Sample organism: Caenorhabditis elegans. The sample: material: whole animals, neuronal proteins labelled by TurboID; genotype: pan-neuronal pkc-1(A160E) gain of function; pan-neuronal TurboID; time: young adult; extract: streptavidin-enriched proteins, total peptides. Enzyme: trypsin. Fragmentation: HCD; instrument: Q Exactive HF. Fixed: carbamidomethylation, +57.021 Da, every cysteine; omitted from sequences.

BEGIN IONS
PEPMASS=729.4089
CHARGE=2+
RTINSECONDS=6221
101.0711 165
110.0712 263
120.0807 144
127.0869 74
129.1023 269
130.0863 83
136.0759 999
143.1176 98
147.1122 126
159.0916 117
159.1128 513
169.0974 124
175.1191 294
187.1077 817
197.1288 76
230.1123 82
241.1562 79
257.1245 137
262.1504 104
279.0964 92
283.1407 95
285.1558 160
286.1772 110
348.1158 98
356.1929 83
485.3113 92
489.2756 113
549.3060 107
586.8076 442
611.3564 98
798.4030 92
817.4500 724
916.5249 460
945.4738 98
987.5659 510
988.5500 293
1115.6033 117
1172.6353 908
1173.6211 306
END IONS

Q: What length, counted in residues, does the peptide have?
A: Number of residues: 14.

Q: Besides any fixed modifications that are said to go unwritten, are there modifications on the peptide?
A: No.

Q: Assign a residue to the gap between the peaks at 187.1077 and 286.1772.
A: With a residue mass of 99.0684, valine (V) matches the gap of 99.0695.

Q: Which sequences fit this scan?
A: SVVGQAVSQLNLSR
Confidence: almost certain

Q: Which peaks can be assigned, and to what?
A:
  175.1191 y(1)
  262.1504 y(2)
  489.2756 y(4)
  817.4500 y(7)
  916.5249 y(8)
  987.5659 y(9)
  1115.6033 y(10)
  1172.6353 y(11)
  187.1077 b(2)
  286.1772 b(3)
  549.3060 y(10)-H2O++
  169.0974 b(2)-H2O
  159.1128 a(2)
  257.1245 internal GQA
  285.1558 internal VGQ
  356.1929 internal QLN
  101.0711 Imm-Q

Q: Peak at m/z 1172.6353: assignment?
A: Peak at m/z 1172.6353, assigned y(11): the last 11 residues (GQAVSQLNLSR), charge 1+.